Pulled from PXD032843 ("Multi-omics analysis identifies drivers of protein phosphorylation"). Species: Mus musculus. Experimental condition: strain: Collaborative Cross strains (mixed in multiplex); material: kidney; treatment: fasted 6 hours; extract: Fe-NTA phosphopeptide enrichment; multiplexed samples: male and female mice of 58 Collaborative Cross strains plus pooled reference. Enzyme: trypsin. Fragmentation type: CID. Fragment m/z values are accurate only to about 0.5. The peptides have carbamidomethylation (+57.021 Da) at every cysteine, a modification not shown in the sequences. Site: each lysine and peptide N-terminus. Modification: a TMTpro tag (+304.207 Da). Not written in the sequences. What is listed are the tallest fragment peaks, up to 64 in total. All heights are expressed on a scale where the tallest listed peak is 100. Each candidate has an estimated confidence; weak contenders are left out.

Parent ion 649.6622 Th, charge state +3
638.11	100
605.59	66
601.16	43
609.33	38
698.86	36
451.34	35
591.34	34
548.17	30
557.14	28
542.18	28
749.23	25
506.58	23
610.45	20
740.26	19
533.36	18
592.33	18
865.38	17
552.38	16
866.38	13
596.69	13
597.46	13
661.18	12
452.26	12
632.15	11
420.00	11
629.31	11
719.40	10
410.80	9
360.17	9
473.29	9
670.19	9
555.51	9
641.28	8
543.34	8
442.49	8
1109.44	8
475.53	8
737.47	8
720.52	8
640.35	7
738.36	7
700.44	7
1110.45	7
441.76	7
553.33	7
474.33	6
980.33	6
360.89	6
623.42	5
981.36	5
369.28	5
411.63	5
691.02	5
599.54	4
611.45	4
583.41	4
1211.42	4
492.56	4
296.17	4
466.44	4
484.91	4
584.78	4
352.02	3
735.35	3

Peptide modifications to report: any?
Yes, it carries phosphorylation on S3.

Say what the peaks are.
420.00 y5^2; 441.76 b7-98^2; 451.34 y1; 452.26 y1 13C; 473.29 b2; 506.58 b8-98^2; 542.18 y7^2 or b3-98; 552.38 y2; 553.33 y2 13C; 555.51 b8^2; 557.14 b9-98^2; 591.34 y3-18; 596.69 b9-18^2 or y9-18^2; 605.59 b9^2 or y9^2; 609.33 y3; 610.45 y3 13C; 640.35 b3; 670.19 b10^2; 719.40 y4-18 or b4-18; 749.23 b12^2; 865.38 b6; 980.33 b7; 1109.44 b8; 1110.45 b8 13C

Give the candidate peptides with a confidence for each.
PAS[Phospho]PGADETQGTK [99%]

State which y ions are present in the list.
y1, y2, y3 and y5.

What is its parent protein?
Low-density lipoprotein receptor-related protein 2 (Lrp2, A2ARV4), residues 4575 to 4587.

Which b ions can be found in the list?
b2, b3, b6, b7, b8, b10 and b12.

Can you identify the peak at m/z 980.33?
The ion at m/z 980.33 is b7, corresponding to the first 7 residues (PASPGAD), charge 1+.